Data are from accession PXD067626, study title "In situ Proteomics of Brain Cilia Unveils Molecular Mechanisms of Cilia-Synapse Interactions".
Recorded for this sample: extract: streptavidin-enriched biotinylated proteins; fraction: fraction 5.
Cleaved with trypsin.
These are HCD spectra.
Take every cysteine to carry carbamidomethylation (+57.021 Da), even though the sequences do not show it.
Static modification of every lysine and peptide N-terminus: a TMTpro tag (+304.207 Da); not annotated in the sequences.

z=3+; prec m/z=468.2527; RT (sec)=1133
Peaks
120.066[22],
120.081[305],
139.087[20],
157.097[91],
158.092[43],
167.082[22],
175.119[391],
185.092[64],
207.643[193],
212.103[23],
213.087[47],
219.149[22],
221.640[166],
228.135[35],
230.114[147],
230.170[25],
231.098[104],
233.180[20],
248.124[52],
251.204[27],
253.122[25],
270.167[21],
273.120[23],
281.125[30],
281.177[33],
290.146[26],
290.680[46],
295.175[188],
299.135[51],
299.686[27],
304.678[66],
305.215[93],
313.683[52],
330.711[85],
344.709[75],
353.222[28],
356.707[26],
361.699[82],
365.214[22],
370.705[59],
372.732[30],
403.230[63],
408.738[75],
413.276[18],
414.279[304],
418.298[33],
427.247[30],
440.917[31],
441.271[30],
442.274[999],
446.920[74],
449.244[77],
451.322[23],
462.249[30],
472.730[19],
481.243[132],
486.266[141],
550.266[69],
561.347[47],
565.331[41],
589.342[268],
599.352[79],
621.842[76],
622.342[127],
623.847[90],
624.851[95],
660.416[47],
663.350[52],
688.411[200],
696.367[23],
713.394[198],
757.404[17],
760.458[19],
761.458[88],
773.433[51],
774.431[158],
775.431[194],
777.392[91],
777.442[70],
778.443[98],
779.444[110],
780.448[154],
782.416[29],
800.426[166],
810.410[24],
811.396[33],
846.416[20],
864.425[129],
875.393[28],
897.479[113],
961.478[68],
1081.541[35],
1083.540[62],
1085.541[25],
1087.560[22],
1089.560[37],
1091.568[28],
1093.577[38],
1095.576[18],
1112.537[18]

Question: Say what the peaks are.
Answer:
- 158.092: y1-NH3
- 175.119: y1
- 221.640: b1(2+)
- 270.167: b2(2+)
- 273.120: y2-NH3
- 281.125: int PSN-H2O
- 290.146: y2
- 299.135: int PSN
- 304.678: b3-H2O(2+)
- 305.215: intact tag
- 313.683: b3(2+)
- 361.699: b4-H2O(2+)
- 370.705: b4(2+)
- 403.230: y3
- 414.279: a1
- 427.247: b5(2+)
- 442.274: b1
- 446.920: p-CH4SO(3+)
- 449.244: y8-CH4SO(2+)
- 462.249: p-H2O(3+)
- 472.730: y8-NH3(2+)
- 481.243: y8(2+)
- 486.266: y4-CH4SO
- 550.266: y4
- 599.352: y5-CH4SO
- 663.350: y5
- 713.394: y6-CH4SO
- 777.392: y6
- 800.426: y7-CH4SO
- 846.416: y7-H2O
- 864.425: y7
- 897.479: y8-CH4SO
- 961.478: y8

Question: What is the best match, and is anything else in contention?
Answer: HPSNLM(+15.99)LDR (99%)

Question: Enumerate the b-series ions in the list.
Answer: b1, b2, b3, b4 and b5.

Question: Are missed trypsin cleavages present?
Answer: None were missed.

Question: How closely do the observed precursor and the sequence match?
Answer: Computed m/z 468.2526, giving +0.2 ppm error.